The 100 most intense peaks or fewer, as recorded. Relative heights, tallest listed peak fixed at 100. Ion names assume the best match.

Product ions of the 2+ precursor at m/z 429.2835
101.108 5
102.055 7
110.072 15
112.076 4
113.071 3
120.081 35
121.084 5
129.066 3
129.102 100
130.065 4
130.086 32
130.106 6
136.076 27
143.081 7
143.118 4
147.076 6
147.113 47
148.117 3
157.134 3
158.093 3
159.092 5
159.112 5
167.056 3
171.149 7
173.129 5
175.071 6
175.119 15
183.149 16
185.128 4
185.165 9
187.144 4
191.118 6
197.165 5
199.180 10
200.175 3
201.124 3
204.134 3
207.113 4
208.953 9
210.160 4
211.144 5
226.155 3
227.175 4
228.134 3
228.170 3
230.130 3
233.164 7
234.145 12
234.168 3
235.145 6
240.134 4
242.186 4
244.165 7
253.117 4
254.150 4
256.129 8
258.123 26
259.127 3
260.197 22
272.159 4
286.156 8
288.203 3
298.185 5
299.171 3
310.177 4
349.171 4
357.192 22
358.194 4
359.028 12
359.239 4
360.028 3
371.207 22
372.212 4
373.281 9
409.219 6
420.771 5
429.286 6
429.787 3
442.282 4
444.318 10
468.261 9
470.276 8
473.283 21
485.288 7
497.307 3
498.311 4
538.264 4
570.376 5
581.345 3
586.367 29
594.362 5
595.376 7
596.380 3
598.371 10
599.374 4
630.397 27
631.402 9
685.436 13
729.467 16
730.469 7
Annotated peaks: 147.113 -> y1, 260.197 -> y2, 373.281 -> y3, 444.318 -> y4, 630.397 -> y5, 729.467 -> y6, 228.170 -> b2, 485.288 -> b4, 598.371 -> b5, 129.102 -> y1-H2O, 130.086 -> y1-NH3, 242.186 -> y2-H2O, 210.160 -> b2-H2O, 211.144 -> b2-NH3, 468.261 -> b4-NH3, 234.145 -> b4-H2O^2+, 581.345 -> b5-NH3, 101.108 -> a1, 200.175 -> a2, 570.376 -> a5, 420.771 -> p-NH3^2+, 429.286 -> p^2+, 357.192 -> int VWA, 371.207 -> int WAI, 470.276 -> int VWAI, 159.092 -> imm(W), 130.106 -> y1-H2O isotope, 148.117 -> y1 isotope, 358.194 -> int VWA isotope, 372.212 -> int WAI isotope, 429.787 -> p^2+ isotope, 599.374 -> b5 isotope, 631.402 -> y5 isotope, 730.469 -> y6 isotope
Peptide call: KVWAIIK (confidence 0.99)
Molecular formula: C43H72N10O8; Calculated mass: 856.5535 Da; Error: -1.2 ppm; Matched intensity: 48%; Bond coverage: 6 of 6; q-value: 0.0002; Protein: LD45195p (Non2, Q9VZY0); Position in protein: 195-201; Organism: Drosophila melanogaster; Precursor neutral mass: 856.552 Da; Residues the ladder does not order: none

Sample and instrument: The biological material was derived from Drosophila melanogaster. Cleaved with trypsin. The spectra come from Q Exactive, and fragmentation was by HCD.